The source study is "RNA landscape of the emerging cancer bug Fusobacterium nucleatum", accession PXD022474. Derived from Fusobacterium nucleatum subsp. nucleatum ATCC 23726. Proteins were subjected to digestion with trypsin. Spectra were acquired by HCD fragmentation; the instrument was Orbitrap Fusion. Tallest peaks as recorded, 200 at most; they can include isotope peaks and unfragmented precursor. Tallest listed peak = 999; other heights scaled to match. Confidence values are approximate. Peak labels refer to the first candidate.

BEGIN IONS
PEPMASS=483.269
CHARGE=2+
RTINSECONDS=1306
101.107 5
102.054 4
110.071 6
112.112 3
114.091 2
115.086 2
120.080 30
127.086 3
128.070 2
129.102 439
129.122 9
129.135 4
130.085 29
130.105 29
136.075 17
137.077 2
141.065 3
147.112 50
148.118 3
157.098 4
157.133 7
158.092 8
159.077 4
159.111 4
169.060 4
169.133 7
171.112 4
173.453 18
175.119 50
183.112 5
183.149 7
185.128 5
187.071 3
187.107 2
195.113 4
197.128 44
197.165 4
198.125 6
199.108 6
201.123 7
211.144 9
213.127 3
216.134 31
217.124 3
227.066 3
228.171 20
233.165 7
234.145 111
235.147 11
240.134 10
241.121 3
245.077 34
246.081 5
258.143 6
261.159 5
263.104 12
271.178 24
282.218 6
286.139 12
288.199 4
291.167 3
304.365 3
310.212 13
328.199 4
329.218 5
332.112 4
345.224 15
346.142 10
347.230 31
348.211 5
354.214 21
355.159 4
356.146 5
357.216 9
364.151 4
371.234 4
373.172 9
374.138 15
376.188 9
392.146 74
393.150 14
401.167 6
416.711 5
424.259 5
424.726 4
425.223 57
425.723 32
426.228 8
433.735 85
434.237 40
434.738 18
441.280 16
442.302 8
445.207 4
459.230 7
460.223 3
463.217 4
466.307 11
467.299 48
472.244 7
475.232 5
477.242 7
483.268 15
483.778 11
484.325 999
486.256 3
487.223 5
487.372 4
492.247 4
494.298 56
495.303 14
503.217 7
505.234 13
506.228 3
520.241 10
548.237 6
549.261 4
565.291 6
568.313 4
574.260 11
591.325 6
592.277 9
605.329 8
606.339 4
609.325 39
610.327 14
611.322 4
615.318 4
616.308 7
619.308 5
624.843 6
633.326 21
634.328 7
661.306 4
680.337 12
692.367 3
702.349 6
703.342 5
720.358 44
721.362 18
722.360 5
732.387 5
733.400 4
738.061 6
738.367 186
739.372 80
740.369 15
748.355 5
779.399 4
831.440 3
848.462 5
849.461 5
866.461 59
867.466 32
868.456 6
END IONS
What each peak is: 147.112 y(1) +K, 234.145 y(2) +S, 347.230 y(3) +L, 494.298 y(4) +F, 609.325 y(5) +D, 738.367 y(6) +E, 866.461 y(7) +K, 433.735 y(7)^2, 228.171 b(2) +VK, 357.216 b(3) +E, 472.244 b(4) +D, 619.308 b(5) +F, 732.387 b(6) +L, 129.102 y(1)-18, 130.085 y(1)-17, 216.134 y(2)-18, 720.358 y(6)-18, 424.726 y(7)-18^2, 425.223 y(7)-17^2, 211.144 b(2)-17, 329.218 a(3), 483.268 prec^2, 183.112 int LS-18, 201.123 int LS, 227.066 int ED-18, 233.165 int FL-28, 240.134 int KE-18, 245.077 int ED, 258.143 int KE, 261.159 int FL, 263.104 int DF, 355.159 int KED-18, 373.172 int KED, 376.188 int DFL, 392.146 int EDF, 463.217 int DFLS, 520.241 int KEDF, 101.107 Imm-K, 102.054 Imm-E, 120.080 Imm-F, 148.118 y(1) iso1, 235.147 y(2) iso1, 246.081 int ED iso1, 393.150 int EDF iso1, 425.723 y(7)-17^2 iso1, 426.228 y(7)-17^2 iso2, 434.237 y(7)^2 iso1, 434.738 y(7)^2 iso2, 495.303 y(4) iso1, 610.327 y(5) iso1, 721.362 y(6)-18 iso1, 722.360 y(6)-18 iso2, 739.372 y(6) iso1, 740.369 y(6) iso2, 867.466 y(7) iso1
Peptide call: VKEDFLSK (99%)
Modified residues: none; From protein: Pyridoxal-phosphate dependent protein (srpG2, D5RAF5); Residues: 315-322; Observed mass: 964.523 Da